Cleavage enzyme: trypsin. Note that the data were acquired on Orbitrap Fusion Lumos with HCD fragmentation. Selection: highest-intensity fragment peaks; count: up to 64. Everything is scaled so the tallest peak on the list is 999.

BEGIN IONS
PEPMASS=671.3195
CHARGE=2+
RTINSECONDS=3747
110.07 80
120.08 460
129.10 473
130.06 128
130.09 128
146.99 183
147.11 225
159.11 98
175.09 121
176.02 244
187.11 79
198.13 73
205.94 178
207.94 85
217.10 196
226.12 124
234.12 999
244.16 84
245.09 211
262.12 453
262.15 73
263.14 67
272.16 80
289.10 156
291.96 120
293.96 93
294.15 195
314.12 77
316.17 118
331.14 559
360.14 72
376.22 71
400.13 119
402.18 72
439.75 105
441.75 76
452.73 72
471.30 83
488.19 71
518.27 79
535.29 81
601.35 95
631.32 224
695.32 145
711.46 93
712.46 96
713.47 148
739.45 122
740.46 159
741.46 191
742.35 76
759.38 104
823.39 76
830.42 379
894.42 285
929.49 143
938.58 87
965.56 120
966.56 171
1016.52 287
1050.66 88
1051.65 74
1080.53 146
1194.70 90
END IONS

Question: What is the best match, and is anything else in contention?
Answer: NFSVAQC(cam)QLM(ox)K (confidence 99%)

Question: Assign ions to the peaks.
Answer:
* 147.11 = y1
* 294.15 = y2
* 535.29 = y4
* 695.32 = y5
* 823.39 = y6
* 894.42 = y7
* 1080.53 = y9
* 262.12 = b2
* 129.10 = y1-H2O
* 130.09 = y1-NH3
* 518.27 = y4-NH3
* 631.32 = y5-CH4SO
* 759.38 = y6-CH4SO
* 830.42 = y7-CH4SO
* 929.49 = y8-CH4SO
* 1016.52 = y9-CH4SO
* 245.09 = b2-NH3
* 331.14 = b3-H2O
* 234.12 = a2
* 360.14 = int. AQC(cam)
* 402.18 = int. C(cam)QL
* 488.19 = int. AQC(cam)Q
* 120.08 = imm F

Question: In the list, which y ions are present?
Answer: y1, y2, y4, y5, y6, y7 and y9.

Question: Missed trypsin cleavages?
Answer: None were missed.

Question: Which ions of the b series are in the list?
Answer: b2.